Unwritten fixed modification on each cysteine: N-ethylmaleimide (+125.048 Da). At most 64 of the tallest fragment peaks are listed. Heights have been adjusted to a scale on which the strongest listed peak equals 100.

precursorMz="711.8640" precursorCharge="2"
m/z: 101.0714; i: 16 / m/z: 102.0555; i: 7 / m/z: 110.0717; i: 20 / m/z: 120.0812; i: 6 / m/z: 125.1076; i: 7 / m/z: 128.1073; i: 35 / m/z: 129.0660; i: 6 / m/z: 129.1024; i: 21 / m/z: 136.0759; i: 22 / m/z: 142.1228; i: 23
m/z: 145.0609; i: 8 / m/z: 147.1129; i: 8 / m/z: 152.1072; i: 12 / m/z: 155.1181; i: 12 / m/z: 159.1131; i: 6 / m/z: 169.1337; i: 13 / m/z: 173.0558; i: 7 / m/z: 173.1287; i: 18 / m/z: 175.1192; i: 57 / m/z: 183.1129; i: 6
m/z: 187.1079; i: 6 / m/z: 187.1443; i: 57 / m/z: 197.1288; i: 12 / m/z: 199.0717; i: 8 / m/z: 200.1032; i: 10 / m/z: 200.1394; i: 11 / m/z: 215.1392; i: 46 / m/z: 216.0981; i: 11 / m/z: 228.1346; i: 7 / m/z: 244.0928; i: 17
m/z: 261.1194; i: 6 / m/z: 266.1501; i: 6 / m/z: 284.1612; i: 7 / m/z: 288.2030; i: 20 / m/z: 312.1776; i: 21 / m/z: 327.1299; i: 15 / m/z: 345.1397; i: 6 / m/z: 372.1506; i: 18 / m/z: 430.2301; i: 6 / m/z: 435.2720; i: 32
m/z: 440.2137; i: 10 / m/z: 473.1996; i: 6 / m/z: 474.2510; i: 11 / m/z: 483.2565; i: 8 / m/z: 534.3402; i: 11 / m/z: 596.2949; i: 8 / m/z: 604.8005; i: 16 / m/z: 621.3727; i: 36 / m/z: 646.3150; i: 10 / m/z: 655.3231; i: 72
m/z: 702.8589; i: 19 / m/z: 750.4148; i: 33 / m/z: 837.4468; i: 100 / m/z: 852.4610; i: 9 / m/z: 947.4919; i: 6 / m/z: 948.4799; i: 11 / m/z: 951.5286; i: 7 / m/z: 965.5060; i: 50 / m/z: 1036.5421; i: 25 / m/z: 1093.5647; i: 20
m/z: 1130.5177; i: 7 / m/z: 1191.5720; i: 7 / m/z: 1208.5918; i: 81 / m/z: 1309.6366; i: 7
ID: LTN(+0.98)GAQSESVFIR (confident, 99%)
PTMs: deamidation on N3 | Error: -1.1 ppm | Cleavages seen: 12 of 12 | Source protein: LD18032p (CG17465, Q9VIK7) | Taxon: Drosophila melanogaster | Observed mass: 1421.713 Da | Stretches of unproven order: none
Fragment matches:
101.0714 imm(Q)
102.0555 imm(E)
120.0812 imm(F)
129.0660 internal GA
145.0609 internal N(+0.98)G-CO
159.1131 internal SV-CO
173.0558 internal N(+0.98)G
175.1192 y1
187.1079 internal SV
187.1443 a2
197.1288 b2-H2O
200.1032 internal AQ
215.1392 b2
216.0981 internal QS
244.0928 internal N(+0.98)GA
288.2030 y2
327.1299 internal QSE-H2O
345.1397 internal QSE
372.1506 internal N(+0.98)GAQ
435.2720 y3
440.2137 b5-H2O
474.2510 y8-H2O²⁺
483.2565 y8²⁺
534.3402 y4
604.8005 y11²⁺
621.3727 y5
646.3150 y12-H2O²⁺
655.3231 y12²⁺
702.8589 precursor-H2O²⁺
750.4148 y6
837.4468 y7
947.4919 y8-H2O
948.4799 y8-NH3
965.5060 y8
1036.5421 y9
1093.5647 y10
1191.5720 y11-NH3
1208.5918 y11
1309.6366 y12

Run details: Sample source (organism): Drosophila melanogaster. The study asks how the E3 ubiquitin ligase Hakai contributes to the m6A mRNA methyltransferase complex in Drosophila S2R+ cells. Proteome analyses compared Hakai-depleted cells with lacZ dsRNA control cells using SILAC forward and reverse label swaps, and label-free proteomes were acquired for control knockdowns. Conditions of this sample: strain: S2R+; material: cells; genotype: control knockdown (lacZ dsRNA). The digest was prepared with trypsin. Run on Q Exactive Plus, fragmented with HCD.